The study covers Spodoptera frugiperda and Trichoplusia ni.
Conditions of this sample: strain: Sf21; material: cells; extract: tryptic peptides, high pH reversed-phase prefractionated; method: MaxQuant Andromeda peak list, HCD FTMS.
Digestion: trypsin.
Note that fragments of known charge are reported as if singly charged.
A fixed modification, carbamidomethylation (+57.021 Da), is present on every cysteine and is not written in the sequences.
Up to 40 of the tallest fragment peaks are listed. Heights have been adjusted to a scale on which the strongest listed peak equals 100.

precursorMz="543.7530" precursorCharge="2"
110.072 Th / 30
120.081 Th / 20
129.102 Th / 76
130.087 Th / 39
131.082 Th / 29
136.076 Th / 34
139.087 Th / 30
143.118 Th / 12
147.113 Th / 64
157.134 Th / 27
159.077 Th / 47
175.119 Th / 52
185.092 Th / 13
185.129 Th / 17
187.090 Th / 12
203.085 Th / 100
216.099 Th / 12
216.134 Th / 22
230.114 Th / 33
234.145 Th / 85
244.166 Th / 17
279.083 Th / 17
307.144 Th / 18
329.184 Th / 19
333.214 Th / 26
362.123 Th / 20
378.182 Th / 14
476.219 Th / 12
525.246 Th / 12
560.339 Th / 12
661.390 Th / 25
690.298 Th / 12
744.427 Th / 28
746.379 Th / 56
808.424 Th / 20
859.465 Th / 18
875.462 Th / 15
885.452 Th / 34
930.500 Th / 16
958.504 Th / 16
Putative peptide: M[+15.9949]MM[+15.9949]TNLVSK
P(correct): 0.70
Lower-ranked matches: MM[+15.9949]M[+15.9949]TNLVSK 0.30
The doubt is over which residue is modified.
Taxon: Spodoptera frugiperda
Fragment assignments, assuming the first: 129.102 y1-H2O+; 130.087 y1-NH3+; 147.113 y1+; 216.134 y2-H2O+; 234.145 y2+; 279.083 b2+; 329.184 TNL internal; 333.214 y3+; 362.123 b3-CH4SO+; 476.219 M[+15.9949]TNL internal; 560.339 y5+; 661.390 y6+; 690.298 b6-CH4SO+; 744.427 y7-CH4SO+; 808.424 y7+; 875.462 y8-CH4SO+